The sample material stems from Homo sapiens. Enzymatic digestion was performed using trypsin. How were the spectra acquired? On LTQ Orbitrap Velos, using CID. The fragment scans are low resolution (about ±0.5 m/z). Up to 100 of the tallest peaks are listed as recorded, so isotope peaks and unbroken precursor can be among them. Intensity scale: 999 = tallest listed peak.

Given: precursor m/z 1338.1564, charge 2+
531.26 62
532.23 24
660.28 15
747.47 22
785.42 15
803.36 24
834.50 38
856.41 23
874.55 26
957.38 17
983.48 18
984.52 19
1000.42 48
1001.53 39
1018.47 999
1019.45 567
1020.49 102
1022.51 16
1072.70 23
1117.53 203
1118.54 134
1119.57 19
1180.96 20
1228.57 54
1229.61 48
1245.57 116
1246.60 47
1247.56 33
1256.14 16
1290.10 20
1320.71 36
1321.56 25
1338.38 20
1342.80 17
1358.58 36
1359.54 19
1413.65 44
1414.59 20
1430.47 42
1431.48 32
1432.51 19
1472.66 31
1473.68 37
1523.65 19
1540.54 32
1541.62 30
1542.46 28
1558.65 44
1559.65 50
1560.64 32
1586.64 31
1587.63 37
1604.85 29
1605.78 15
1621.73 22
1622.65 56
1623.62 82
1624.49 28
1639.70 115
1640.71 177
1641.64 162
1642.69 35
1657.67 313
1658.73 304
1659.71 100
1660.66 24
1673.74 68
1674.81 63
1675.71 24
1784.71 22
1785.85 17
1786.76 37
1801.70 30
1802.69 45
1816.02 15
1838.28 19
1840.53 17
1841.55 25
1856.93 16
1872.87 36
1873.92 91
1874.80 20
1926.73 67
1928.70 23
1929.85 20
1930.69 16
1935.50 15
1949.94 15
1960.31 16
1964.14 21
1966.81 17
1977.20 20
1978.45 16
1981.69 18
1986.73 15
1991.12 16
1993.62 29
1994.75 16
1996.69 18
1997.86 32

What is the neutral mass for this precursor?
Result 2674.298 Da; calc: (m/z − 1.00728) × 2.

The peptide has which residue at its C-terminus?
K = lysine.

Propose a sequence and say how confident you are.
1. SDITDTGLAQSNNLQVPSSSEPSSLK (prob. 99%)

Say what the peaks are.
531.26 (y5), 660.28 (y6), 747.47 (y7), 803.36 (b8), 834.50 (y8), 856.41 (b9-H2O), 1000.42 (y10-H2O), 1018.47 (y10), 1019.45 (y10 iso1), 1117.53 (y11), 1118.54 (y11 iso1), 1228.57 (y12-NH3), 1229.61 (y12-NH3 iso1), 1245.57 (y12), 1246.60 (y12 iso1), 1358.58 (y13), 1359.54 (y13 iso1), 1413.65 (b14-NH3), 1414.59 (b14-NH3 iso1), 1472.66 (y14), 1558.65 (b15), 1559.65 (b15 iso1), 1639.70 (b16-H2O), 1640.71 (b16-NH3), 1641.64 (b16-NH3 iso1), 1657.67 (b16), 1658.73 (b16 iso1), 1673.74 (y16), 1674.81 (y16 iso1), 1872.87 (y18), 1997.86 (b20-H2O)

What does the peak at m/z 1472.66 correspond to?
Ion y14 is the peak at m/z 1472.66: the last 14 residues (NLQVPSSSEPSSLK), charge 1+.